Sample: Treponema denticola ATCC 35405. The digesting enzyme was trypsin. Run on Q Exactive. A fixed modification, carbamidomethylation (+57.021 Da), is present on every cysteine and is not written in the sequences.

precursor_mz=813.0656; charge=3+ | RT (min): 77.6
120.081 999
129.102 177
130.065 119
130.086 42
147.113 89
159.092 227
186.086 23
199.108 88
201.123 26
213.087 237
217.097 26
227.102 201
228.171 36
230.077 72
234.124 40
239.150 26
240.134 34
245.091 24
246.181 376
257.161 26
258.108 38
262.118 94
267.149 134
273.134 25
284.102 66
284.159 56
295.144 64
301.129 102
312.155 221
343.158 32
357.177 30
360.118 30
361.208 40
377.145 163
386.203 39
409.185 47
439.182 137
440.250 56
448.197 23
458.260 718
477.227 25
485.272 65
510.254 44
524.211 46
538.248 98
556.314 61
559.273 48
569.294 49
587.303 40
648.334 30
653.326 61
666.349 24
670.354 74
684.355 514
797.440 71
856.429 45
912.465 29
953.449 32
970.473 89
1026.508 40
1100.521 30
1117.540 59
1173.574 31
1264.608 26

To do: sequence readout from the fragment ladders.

The 3+ precursor at m/z 813.0656 corresponds to a neutral mass of 2436.175 Da.

y series from the C-terminal end, starting value H2O + H+ (19.018):
y1 147.113: +128.095 = K
y2 246.181: +99.068 = V
y3 361.208: +115.027 = D
y4 458.260: +97.052 = P
y5 587.303: +129.043 = E
y6 684.355: +97.052 = P
y7 797.440: +113.085 = L/I
y8 912.465: +115.025 = D
y9 1026.508: +114.043 = N
y10 1173.574: +147.066 = F
MH+ exceeds the last y ion by 1263.61, corresponding to a stretch of undetermined residues

b ions read from the N-terminal end; the starting point is a proton (1.007):
b2 257.161: +256.154 = tentatively K + Q, order unknown
b3 386.203: +129.042 = E
b4 485.272: +99.069 = V
b5 556.314: +71.042 = A
b6 670.354: +114.040 = N
b7 856.429: +186.075 = W
b8 970.473: +114.044 = N
b9 1117.540: +147.067 = F
b10 1264.608: +147.068 = F

Reading, N- to C-terminus: [gap 256.154]EVANWNFFFNDLPEPDVK (unresolved stretches are given as masses). Mass does not tell L from I, so L stands for either.

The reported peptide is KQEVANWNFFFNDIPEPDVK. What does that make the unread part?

256.154: KQ, 256.154 by calculation
Calculated mass 2436.175 Da; observed 2436.175 Da.

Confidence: high
Fragment matches: 120.081 = b2-H2O++ | 458.260 = y4 | 684.355 = y6 | 246.181 = y2 | 213.087 = internal-PD | 159.092 = immonium W | 312.155 = internal-PDV | 227.102 = internal-PE | 129.102 = y1-H2O | 377.145 = internal-FND | 439.182 = internal-PEPD | 267.149 = internal-FF-CO | 301.129 = internal-NW | 538.248 = internal-PEPDV | 262.118 = internal-NF | 147.113 = y1 | 970.473 = b8 | 199.108 = internal-PE-CO | 670.354 = b6 | 230.077 = internal-ND | 797.440 = y7 | 485.272 = b4 | 295.144 = internal-FF | 556.314 = b5 | 653.326 = b6-NH3 | 1117.540 = b9 | 440.250 = y4-H2O | 569.294 = y5-H2O | 559.273 = b9++ | 409.185 = internal-NFF | 524.211 = internal-FFND | 856.429 = b7 | 130.086 = y1-NH3 | 1026.508 = y9 | 234.124 = internal-NF-CO | 361.208 = y3 | 587.303 = y5 | 386.203 = b3 | 258.108 = internal-QE | 228.171 = y2-H2O | 240.134 = b2-NH3 | 953.449 = b8-NH3 | 343.158 = internal-NDI | 1173.574 = y10 | 357.177 = internal-QEV | 1100.521 = b9-NH3 | 912.465 = y8 | 257.161 = b2 | 1264.608 = b10 | 239.150 = b2-H2O | 273.134 = internal-NW-CO | 477.227 = b8-NH3++ | 666.349 = y6-H2O | 186.086 = internal-AN | 448.197 = internal-WNF